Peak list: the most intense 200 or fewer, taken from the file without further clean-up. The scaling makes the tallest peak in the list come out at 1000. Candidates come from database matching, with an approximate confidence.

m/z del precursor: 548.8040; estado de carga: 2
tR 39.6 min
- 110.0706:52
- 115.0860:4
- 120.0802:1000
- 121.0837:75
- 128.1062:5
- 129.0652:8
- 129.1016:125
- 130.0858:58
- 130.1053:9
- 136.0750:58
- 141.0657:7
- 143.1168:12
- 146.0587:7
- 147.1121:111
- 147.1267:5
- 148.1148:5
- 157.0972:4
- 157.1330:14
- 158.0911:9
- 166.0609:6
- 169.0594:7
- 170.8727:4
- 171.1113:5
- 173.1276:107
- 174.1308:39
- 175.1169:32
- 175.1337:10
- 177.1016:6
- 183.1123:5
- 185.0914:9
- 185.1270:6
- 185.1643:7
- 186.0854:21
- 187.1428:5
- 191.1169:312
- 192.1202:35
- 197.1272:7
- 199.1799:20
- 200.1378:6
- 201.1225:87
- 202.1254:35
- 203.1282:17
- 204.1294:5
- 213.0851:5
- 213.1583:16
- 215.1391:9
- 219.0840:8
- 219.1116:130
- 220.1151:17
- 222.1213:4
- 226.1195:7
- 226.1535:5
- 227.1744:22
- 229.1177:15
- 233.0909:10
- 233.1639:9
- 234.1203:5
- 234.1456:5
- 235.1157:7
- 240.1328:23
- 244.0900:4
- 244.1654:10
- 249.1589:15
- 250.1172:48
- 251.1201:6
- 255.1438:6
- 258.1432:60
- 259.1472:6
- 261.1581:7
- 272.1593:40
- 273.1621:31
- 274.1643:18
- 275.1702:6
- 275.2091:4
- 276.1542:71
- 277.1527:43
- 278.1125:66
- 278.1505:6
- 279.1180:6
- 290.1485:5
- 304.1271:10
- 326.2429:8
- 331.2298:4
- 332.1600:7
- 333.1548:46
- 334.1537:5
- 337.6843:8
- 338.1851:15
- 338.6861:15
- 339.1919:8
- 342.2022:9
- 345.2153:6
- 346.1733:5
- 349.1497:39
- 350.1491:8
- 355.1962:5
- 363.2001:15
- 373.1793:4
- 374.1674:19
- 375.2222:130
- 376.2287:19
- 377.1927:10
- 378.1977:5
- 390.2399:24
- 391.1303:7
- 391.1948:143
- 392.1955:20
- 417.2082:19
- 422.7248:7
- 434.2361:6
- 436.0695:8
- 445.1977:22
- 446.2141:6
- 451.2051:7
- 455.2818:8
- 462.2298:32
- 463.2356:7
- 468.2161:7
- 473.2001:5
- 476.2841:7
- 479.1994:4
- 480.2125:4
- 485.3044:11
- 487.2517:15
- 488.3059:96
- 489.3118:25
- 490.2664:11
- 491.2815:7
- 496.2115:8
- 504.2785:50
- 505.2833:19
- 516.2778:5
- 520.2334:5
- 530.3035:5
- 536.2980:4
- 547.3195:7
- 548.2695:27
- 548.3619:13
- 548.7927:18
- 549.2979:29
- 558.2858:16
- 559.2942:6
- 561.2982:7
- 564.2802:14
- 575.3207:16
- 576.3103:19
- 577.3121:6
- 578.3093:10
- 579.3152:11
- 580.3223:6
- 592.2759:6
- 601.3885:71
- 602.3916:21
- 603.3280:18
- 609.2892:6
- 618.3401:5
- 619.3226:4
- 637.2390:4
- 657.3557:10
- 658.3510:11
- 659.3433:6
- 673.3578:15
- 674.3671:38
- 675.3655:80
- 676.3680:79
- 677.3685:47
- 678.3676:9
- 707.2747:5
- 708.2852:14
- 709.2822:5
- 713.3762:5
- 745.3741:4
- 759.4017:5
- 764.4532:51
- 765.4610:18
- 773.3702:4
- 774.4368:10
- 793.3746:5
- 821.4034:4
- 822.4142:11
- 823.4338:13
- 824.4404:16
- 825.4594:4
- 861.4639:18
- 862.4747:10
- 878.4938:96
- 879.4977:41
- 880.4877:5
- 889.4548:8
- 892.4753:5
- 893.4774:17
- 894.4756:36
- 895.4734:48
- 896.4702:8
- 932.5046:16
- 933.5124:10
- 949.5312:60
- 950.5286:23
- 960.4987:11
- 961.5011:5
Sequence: FANYLIVEK - confident, 99%
Modifications: none
Formula: C53H81N11O14
Precursor mass error: -2.7 ppm
Intensity explained: 67%
Measured neutral mass: 1095.593 Da
Order not shown by the fragments: none
Peak assignments: 120.0802 is immonium F; 121.0837 is immonium F isotope; 129.1016 is y1-H2O; 130.0858 is y1-NH3; 130.1053 is y1-H2O isotope; 136.0750 is immonium Y; 147.1121 is y1; 148.1148 is y1 isotope; 158.0911 is int AN-CO; 185.1643 is int IV-CO; 186.0854 is int AN; 191.1169 is a2; 192.1202 is a2 isotope; 199.1799 is int LI-CO; 201.1225 is int VE-CO; 213.1583 is int IV; 219.1116 is b2; 220.1151 is b2 isotope; 227.1744 is int LI; 229.1177 is int VE; 249.1589 is int YL-CO; 250.1172 is int NY-CO; 251.1201 is int NY-CO isotope; 258.1432 is y2-H2O; 259.1472 is y2-H2O isotope; 276.1542 is y2; 277.1527 is int YL; 278.1125 is int NY; 279.1180 is int NY isotope; 326.2429 is int LIV; 333.1548 is b3; 342.2022 is int IVE; 349.1497 is int ANY; 375.2222 is y3; 376.2287 is y3 isotope; 390.2399 is int YLI; 391.1948 is int NYL; 392.1955 is int NYL isotope; 455.2818 is int LIVE; 462.2298 is int ANYL; 463.2356 is int ANYL isotope; 488.3059 is y4; 489.3118 is y4 isotope; 496.2115 is b4; 504.2785 is int NYLI; 505.2833 is int NYLI isotope; 592.2759 is b5-NH3; 601.3885 is y5; 602.3916 is y5 isotope; 764.4532 is y6; 765.4610 is y6 isotope; 861.4639 is y7-NH3; 862.4747 is y7-NH3 isotope; 878.4938 is y7; 879.4977 is y7 isotope; 932.5046 is y8-NH3; 933.5124 is y8-NH3 isotope; 949.5312 is y8; 950.5286 is y8 isotope

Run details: The digestion used trypsin. Mass spectrometer: Orbitrap Exploris 480. Fragmentation method: HCD.